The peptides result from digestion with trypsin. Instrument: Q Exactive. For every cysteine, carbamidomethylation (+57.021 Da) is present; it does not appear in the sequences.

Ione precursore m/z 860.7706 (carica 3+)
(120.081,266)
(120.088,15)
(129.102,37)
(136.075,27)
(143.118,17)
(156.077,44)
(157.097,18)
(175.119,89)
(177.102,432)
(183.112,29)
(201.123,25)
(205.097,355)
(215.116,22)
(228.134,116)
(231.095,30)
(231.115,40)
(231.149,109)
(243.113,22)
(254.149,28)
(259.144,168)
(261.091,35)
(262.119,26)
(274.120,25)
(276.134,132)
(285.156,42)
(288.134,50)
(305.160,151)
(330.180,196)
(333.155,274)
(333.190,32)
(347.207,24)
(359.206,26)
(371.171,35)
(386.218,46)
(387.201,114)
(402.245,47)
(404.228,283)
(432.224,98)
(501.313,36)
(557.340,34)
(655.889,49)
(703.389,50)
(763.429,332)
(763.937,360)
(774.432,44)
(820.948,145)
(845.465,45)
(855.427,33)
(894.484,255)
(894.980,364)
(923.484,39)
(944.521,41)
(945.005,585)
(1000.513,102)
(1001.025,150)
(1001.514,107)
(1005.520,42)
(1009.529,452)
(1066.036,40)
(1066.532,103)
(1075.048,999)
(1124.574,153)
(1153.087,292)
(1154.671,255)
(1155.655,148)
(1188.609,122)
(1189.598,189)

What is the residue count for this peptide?
Number of residues: 25.

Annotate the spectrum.
175.12 is y1 +R | 402.25 is y4 +GIG | 501.31 is y5 +V | 703.39 is y7 +MA | 774.43 is y8 +A | 845.47 is y9 +A | 1154.67 is y12 +PIV | 655.89 is y13++ +R | 763.43 is y15++ +NT | 820.95 is y16++ +D | 894.48 is y17++ +F | 945.01 is y18++ +T | 1009.53 is y19++ +E | 1075.05 is y20++ +M | 1124.57 is y21++ +V | 1153.09 is y22++ +G | 1188.61 is y23++ +A | 205.10 is b2 +GF | 276.13 is b3 +A | 333.16 is b4 +G | 432.22 is b5 +V | 215.12 is y2-NH3 | 1000.51 is y19-H2O++ | 1066.04 is y20-H2O++ | 1066.53 is y20-NH3++ | 177.10 is a2 | 305.16 is a4 | 404.23 is a5 | 129.10 is int. GV-CO | 157.10 is int. GV | 228.13 is int. AGV | 231.10 is int. ET | 231.12 is int. VM | 261.09 is int. ME | 274.12 is int. AAM | 288.13 is int. GVM | 120.08 is immonium F | 763.94 is y15++ M+1 | 894.98 is y17++ M+1 | 1001.03 is y19-H2O++ M+1 | 1001.51 is y19-H2O++ M+2 | 1155.66 is y12 M+1

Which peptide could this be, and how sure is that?
GFAGVMETFDNTRPIVAAMAVGIGR
Chance of being right: 99%
Alternative assignments: none close

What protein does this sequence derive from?
Acyl-CoA dehydrogenase (acdA_4, A0A045IAL2), residues 243 to 267 (other genes whose proteins hold it: 3).

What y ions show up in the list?
y1, y4, y5, y7, y8, y9, y12, y13, y15, y16, y17, y18, y19, y20, y21, y22 and y23.

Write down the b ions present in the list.
b2, b3, b4 and b5.